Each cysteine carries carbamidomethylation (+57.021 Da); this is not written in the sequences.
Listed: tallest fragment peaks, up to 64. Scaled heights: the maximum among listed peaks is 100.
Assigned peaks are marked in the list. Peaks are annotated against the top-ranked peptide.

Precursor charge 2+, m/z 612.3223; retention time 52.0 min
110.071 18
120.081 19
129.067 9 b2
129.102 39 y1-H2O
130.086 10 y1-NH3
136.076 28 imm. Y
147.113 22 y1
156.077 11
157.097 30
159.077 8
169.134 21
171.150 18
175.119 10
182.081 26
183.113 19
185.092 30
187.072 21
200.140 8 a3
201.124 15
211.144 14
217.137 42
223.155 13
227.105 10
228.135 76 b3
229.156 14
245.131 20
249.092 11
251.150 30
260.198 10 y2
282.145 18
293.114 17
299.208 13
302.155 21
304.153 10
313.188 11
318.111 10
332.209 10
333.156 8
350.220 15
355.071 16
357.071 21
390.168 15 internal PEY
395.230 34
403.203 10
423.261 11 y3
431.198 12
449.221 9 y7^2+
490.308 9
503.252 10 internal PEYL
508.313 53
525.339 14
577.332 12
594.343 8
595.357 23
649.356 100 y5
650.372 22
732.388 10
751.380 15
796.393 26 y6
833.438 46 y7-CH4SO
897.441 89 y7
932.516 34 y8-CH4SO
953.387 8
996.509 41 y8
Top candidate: AGVVTM[Oxidation]PEYLK
Estimated confidence: almost certain
Other possibilities: none close
Modified residues: oxidation on M6; Chemical formula: C55H90N12O17S; Theoretical neutral mass: 1222.6268 Da; Precursor mass error: +2.7 ppm; Cleavages seen: 8 of 10; Protein match: Sodium/glucose cotransporter 1 (slc5a1, Q6NWE6); Protein's organism: Danio rerio; Precursor neutral mass: 1222.630 Da; Order not shown by the fragments: A1-G2, P7-E8

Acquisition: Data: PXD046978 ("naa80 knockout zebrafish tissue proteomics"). The sample comes from Danio rerio. The sample: material: gut; genotype: wild type. Digestion of the proteins employed trypsin. Fragment spectra were generated by HCD and measured on Orbitrap Exploris 480.